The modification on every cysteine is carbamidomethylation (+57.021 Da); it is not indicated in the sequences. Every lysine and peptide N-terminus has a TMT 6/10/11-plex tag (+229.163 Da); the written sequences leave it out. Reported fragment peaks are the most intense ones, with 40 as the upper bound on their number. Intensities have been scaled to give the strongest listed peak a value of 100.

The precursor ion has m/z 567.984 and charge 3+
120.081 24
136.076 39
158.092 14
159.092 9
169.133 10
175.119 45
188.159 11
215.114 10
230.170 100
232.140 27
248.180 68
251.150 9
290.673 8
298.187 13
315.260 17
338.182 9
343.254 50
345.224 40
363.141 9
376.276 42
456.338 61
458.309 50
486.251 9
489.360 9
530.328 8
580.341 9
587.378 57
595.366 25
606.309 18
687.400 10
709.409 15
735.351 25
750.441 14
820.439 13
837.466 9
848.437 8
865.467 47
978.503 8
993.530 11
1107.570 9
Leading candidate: IIMYDQNHLLGR
Reliability: very high
Next best: none
Mods: only the fixed ones
Molecular formula: C73[13C]4H125N20[15N]O20S
Monoisotopic mass: 1700.9235 Da
Matched intensity: 70%
Cleavages seen: 11 of 11
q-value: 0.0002
Species: Homo sapiens
Residues whose order the peaks leave open: none
Fragment ions: 175.12 (y1 +R); 232.14 (y2 +G); 345.22 (y3 +L); 458.31 (y4 +L); 595.37 (y5 +H); 298.19 (y5^2+); 709.41 (y6 +N); 837.47 (y7 +Q); 343.25 (b1 +I); 456.34 (b2 +I); 587.38 (b3 +M); 750.44 (b4 +Y); 865.47 (b5 +D); 993.53 (b6 +Q); 1107.57 (b7 +N); 158.09 (y1-NH3); 215.11 (y2-NH3); 820.44 (y7-NH3); 315.26 (a1); 251.15 (internal HL); 136.08 (Imm-Y); 230.17 (tag ion)

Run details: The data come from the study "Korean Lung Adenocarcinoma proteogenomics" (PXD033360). The material is from Homo sapiens. Peptides were generated by digestion with trypsin. Note that the data were acquired on Q Exactive with HCD fragmentation.